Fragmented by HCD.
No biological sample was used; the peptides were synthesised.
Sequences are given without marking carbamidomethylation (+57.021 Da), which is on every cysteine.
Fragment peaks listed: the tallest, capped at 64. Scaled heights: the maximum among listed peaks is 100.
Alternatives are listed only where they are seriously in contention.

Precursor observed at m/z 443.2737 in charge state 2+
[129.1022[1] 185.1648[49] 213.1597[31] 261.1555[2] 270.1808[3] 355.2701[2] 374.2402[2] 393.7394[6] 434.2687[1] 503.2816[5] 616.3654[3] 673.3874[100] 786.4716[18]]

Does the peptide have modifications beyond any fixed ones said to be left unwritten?
None to report.

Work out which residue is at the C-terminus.
K (lysine).

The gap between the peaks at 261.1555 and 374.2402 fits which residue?
Between the peaks lies a gap of 113.0847, matching leucine or isoleucine (L/I), for which the residue mass is 113.0841.

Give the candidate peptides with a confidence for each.
VLGLELNK
Reliability: 99%

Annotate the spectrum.
673.3874 [y6]; 185.1648 [a2]; 213.1597 [b2]; 786.4716 [y7]; 393.7394 [y7^2+]; 503.2816 [y4]; 270.1808 [b3]; 616.3654 [y5]; 374.2402 [y3]; 261.1555 [y2]; 129.1022 [y1-18]; 434.2687 [prec-18^2+]